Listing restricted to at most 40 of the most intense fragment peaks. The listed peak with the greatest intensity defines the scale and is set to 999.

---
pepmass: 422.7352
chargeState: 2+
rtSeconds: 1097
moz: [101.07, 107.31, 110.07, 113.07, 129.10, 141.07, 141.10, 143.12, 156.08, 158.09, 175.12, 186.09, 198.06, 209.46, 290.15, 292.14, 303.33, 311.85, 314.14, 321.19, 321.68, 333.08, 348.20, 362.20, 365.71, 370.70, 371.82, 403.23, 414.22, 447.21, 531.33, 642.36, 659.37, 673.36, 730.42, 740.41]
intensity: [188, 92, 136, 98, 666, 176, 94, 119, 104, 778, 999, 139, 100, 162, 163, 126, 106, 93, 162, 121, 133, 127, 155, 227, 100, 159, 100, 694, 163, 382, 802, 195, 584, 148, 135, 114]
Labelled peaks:
* 101.07 = imm(Q)
* 158.09 = a2
* 175.12 = y1
* 186.09 = b2
* 290.15 = y2
* 314.14 = b3
* 321.19 = y5-H2O++
* 321.68 = y5-NH3++
* 365.71 = y6++
* 403.23 = y3
* 414.22 = parent-NH3++
* 531.33 = y4
* 642.36 = y5-NH3
* 730.42 = y6
Plausible peptides: {"NAQKIDR": "very strong, 99%"}
Modifications: none
Calculated mass: 843.4563 Da
Error: -0.5 ppm
Bonds covered: 6 of 6
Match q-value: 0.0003
Species: Homo sapiens
Observed mass: 843.456 Da

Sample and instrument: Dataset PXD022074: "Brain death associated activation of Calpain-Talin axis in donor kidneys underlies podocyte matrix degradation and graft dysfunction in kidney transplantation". Organism: Homo sapiens. Conditions of this sample: run type: fraction series; material: kidney cortex biopsy, pooled; fraction: gel slice 18. enzyme=trypsin. Spectra from Q Exactive HF.